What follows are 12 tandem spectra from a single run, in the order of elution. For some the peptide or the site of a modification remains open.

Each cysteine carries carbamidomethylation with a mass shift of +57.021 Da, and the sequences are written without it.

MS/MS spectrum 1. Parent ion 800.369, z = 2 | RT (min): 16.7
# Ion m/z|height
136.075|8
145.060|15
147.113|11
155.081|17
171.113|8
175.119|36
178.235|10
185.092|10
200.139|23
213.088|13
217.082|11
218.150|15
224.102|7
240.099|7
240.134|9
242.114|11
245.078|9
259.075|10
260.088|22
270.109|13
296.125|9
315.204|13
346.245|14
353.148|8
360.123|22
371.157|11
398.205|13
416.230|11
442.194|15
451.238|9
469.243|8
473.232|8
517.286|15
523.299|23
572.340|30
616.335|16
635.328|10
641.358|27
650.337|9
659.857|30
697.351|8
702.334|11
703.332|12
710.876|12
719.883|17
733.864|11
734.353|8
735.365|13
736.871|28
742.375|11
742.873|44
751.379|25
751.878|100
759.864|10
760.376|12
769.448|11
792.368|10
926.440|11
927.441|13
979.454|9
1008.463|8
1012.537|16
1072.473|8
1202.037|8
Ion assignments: 147.113 (y1); 218.150 (y2); 315.204 (y3); 213.088 (b2); 270.109 (b3); 398.205 (b4); 469.243 (b5); 200.139 (y2-H2O); 185.092 (a2); 242.114 (a3); 751.379 (prec-H3PO4++)
Suggested sequence: DPGKAT(+79.97)QGT(+79.97)LRPAK (possible, 55%)

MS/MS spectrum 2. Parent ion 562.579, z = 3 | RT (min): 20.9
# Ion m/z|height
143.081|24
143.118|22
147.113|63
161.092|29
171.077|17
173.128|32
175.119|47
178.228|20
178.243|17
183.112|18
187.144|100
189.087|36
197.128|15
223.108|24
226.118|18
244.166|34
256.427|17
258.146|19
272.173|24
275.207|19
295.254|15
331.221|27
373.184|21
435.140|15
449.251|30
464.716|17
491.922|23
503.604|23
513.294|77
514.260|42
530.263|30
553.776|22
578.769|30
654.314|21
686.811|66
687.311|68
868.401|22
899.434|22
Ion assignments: nothing assigned
Suggested sequence: unknown

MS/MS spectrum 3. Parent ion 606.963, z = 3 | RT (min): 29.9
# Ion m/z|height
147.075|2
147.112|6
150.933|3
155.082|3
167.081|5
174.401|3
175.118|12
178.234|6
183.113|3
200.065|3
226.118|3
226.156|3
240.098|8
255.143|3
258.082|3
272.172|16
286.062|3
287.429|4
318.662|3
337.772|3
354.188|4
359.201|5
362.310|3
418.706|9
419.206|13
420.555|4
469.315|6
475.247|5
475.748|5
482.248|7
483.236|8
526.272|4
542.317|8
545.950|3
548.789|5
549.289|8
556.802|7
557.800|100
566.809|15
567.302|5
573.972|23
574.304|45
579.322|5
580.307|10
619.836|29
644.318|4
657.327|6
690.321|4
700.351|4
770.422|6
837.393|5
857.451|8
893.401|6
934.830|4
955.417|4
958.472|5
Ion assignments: nothing assigned
Suggested sequence: no confident match

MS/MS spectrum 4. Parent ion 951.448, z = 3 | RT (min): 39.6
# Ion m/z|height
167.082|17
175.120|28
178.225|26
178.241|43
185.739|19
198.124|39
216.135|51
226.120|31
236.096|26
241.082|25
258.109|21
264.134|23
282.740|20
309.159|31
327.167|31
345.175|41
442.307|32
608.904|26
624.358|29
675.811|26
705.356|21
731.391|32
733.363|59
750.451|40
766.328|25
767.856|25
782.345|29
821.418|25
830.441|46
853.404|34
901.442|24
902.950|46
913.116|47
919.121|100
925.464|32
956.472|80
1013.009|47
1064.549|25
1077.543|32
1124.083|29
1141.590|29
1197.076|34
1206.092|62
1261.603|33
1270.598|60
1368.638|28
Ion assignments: nothing assigned
Suggested sequence: no confident match

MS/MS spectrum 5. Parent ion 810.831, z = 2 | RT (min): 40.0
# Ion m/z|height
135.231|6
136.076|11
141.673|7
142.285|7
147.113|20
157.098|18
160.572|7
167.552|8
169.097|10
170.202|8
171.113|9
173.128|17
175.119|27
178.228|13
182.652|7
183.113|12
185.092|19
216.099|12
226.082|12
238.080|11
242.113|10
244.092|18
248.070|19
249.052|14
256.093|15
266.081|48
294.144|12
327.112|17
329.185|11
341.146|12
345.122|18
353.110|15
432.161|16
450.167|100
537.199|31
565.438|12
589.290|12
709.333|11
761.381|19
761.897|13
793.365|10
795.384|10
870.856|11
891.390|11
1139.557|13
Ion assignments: 266.081 (y2); 353.110 (y3); 450.167 (y4); 537.199 (y5); 329.185 (b3); 248.070 (y2-H2O); 183.113 (b2-H2O); 173.128 (a2); 327.112 (internal PSC-H2O); 345.122 (internal PSC)
Suggested sequence: LSQSSLES(+79.97)ATSPSCS (unlikely, 35%); LSQSS(+79.97)LESATSPSCS (unlikely, 20%); LSQS(+79.97)SLESATSPSCS (unlikely, 10%); LSQSSLESAT(+79.97)SPSCS (unlikely, 5%)

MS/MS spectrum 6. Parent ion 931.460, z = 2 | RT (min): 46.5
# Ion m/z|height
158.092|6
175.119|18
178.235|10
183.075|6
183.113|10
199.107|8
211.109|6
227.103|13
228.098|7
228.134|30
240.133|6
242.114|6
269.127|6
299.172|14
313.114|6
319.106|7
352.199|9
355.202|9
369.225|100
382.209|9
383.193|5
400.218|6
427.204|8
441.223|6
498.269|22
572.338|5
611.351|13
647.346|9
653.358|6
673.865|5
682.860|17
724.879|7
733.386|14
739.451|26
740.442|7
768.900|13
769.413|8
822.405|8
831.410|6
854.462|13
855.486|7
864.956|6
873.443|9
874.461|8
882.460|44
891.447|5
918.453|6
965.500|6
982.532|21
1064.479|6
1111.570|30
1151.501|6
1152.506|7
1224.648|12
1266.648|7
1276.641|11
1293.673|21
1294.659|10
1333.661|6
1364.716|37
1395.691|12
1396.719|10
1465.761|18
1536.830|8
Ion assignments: 175.119 (y1); 369.225 (y3); 498.269 (y4); 611.351 (y5); 739.451 (y6); 854.462 (y7); 982.532 (y8); 1111.570 (y9); 1224.648 (y10); 228.134 (b2); 299.172 (b3); 400.218 (b4); 158.092 (y1-NH3); 352.199 (y3-NH3); 965.500 (y8-NH3); 1293.673 (y11-H3PO4); 647.346 (y11-H3PO4++); 1364.716 (y12-H3PO4); 682.860 (y12-H3PO4++); 1465.761 (y13-H3PO4); 733.386 (y13-H3PO4++); 768.900 (y14-H3PO4++); 211.109 (b2-NH3); 382.209 (b4-H2O); 383.193 (b4-NH3); 653.358 (b7-H3PO4); 1395.691 (b13-H3PO4); 882.460 (prec-H3PO4++); 199.107 (internal EP-CO); 227.103 (internal EP)
Suggested sequence: LNATAS(+79.97)LEQDKIEPPR (confident, 99%)
Mods: phosphorylation on S6

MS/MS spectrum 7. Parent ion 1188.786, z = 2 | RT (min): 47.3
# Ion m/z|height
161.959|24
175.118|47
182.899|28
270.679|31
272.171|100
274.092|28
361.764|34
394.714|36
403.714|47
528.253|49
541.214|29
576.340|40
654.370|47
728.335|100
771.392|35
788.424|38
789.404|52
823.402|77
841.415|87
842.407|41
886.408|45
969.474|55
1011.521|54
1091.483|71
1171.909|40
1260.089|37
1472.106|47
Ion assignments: nothing assigned
Suggested sequence: unassigned

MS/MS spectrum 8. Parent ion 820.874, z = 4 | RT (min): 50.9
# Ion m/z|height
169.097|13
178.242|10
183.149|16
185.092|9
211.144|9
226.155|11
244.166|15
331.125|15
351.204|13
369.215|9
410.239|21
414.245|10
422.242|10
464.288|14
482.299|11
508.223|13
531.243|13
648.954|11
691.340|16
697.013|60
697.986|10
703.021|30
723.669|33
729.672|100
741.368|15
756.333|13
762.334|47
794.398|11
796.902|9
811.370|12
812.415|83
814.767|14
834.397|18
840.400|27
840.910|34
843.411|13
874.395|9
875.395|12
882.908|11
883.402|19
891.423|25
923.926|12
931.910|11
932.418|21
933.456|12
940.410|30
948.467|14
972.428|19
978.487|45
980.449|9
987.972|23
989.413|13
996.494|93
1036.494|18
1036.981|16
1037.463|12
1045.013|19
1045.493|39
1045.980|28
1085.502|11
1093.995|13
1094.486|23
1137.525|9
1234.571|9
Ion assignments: 244.166 (y2); 508.223 (y4); 1036.494 (y8); 989.413 (y17++); 1094.486 (y19++); 762.334 (y20+++); 169.097 (b2); 369.215 (b4); 482.299 (b5); 812.415 (b8); 996.494 (b10); 891.423 (b25+++); 226.155 (y2-H2O); 410.239 (y4-H3PO4); 811.370 (y14-H3PO4++); 883.402 (y16-H3PO4++); 940.410 (y17-H3PO4++); 1045.493 (y19-H3PO4++); 1093.995 (y20-H3PO4++); 1137.525 (y21-H3PO4++); 351.204 (b4-H2O); 464.288 (b5-H2O); 794.398 (b8-H2O); 978.487 (b10-H2O); 183.149 (internal PI-CO); 185.092 (internal PS); 211.144 (internal PI); 331.125 (internal SQD); 422.242 (internal PPLN)
Suggested sequence: APISLSQDPSPPLNGSTTS(+79.97)CGPDRRTPS(+79.97)PK (unlikely, 30%); APISLSQDPSPPLNGSTTSCGPDRRT(+79.97)PS(+79.97)PK (unlikely, 20%); APISLSQDPSPPLNGSTT(+79.97)SCGPDRRTPS(+79.97)PK (unlikely, 20%); APISLSQDPSPPLNGST(+79.97)TSCGPDRRTPS(+79.97)PK (unlikely, 15%)

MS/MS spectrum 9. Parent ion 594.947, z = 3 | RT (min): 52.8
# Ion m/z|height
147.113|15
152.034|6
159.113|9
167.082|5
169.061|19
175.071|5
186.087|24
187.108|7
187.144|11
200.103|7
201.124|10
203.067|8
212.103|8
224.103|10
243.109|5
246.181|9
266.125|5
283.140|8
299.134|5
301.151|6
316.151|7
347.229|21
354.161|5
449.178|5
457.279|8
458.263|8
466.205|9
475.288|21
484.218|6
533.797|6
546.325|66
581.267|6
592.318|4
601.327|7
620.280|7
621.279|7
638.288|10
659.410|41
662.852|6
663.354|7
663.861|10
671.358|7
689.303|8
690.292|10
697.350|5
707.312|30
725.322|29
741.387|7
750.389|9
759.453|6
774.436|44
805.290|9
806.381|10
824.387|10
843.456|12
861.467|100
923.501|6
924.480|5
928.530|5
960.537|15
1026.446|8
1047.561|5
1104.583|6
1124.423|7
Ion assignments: 147.113 (y1); 246.181 (y2); 347.229 (y3); 475.288 (y4); 546.325 (y5); 659.410 (y6); 774.436 (y7); 861.467 (y8); 960.537 (y9); 1047.561 (y10); 1104.583 (y11); 601.327 (y12++); 186.087 (b2); 243.109 (b3); 1124.423 (b12); 457.279 (y4-H2O); 458.263 (y4-NH3); 843.456 (y8-H2O); 592.318 (y12-H2O++); 671.358 (y14-H3PO4++); 750.389 (y16-H3PO4++); 169.061 (b2-NH3); 484.218 (b6-H3PO4); 581.267 (b7-H3PO4); 638.288 (b8-H3PO4); 725.322 (b9-H3PO4); 805.290 (b9-H2O); 824.387 (b10-H3PO4); 1026.446 (b12-H3PO4); 159.113 (internal SV-CO); 175.071 (internal SD-CO); 187.108 (internal SV); 200.103 (internal AQ); 201.124 (internal TV); 203.067 (internal SD); 283.140 (internal AQT-H2O); 301.151 (internal AQT); 316.151 (internal SDL)
Suggested sequence: GQGTAS(+79.97)PGSVSDLAQTVK (probable, 90%); GQGT(+79.97)ASPGSVSDLAQTVK (unlikely, 5%)
Mods: phosphorylation on S6

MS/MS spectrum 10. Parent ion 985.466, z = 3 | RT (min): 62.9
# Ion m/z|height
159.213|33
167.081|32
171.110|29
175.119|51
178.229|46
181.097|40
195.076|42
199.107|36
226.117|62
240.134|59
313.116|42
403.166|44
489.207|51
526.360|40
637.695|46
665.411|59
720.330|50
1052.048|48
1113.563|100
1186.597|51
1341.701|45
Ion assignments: nothing assigned
Suggested sequence: unknown

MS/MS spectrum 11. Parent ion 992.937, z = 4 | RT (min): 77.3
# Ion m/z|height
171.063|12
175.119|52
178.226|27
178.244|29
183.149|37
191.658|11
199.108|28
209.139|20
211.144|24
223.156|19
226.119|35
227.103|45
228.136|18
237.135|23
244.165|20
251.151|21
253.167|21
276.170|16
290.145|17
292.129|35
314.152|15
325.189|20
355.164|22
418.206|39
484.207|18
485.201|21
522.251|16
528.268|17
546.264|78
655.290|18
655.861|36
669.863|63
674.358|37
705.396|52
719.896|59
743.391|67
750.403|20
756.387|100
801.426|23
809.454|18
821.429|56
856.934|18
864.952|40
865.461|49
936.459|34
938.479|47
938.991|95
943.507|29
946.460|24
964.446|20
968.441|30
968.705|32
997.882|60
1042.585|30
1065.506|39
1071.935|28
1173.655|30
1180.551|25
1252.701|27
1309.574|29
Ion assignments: nothing assigned
Suggested sequence: unknown

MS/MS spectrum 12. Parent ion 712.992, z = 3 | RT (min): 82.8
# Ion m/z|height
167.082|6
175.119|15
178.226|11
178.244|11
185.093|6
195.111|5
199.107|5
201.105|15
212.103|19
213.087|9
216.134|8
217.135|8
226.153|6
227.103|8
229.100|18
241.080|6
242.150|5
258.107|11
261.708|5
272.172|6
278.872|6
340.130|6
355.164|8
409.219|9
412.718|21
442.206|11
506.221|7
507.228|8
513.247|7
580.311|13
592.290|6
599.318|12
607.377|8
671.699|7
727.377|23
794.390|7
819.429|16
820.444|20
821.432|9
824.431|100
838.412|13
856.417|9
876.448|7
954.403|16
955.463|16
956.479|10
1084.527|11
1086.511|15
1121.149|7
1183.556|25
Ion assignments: 580.311 (y6); 727.377 (y7); 824.431 (y8); 412.718 (y8++); 955.463 (y9); 1086.511 (y10); 1183.556 (y11); 592.290 (y11++); 216.134 (b2); 954.403 (b9); 199.107 (b2-NH3); 599.318 (b7-H3PO4); 856.417 (b9-H3PO4); 1084.527 (b11-H3PO4); 201.105 (internal PM-CO); 227.103 (internal EP); 229.100 (internal PM); 242.150 (internal LQ); 258.107 (internal QE); 355.164 (internal QEP)
Suggested sequence: SKSGS(+79.97)GLQEPMMPFGASAFK (possible, 45%); SKS(+79.97)GSGLQEPMMPFGASAFK (possible, 40%); S(+79.97)KSGSGLQEPMMPFGASAFK (unlikely, 5%)

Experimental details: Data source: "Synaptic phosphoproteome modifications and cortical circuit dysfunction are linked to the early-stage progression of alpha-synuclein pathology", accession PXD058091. Sample from Mus musculus. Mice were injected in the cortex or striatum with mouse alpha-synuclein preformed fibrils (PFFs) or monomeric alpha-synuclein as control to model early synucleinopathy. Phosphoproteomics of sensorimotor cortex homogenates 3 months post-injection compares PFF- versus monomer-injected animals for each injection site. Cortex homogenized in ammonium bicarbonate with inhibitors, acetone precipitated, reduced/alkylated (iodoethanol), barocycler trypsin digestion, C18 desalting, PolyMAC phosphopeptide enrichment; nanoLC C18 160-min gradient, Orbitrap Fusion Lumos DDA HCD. Recorded for this sample: strain: C57; material: sensorimotor cortex homogenate; treatment: monomeric alpha-synuclein (control); time: 3 months post-injection; extract: phosphopeptide enrichment (PolyMAC). The proteins were cleaved with trypsin. Fragmentation by HCD; spectra measured on Orbitrap Fusion Lumos.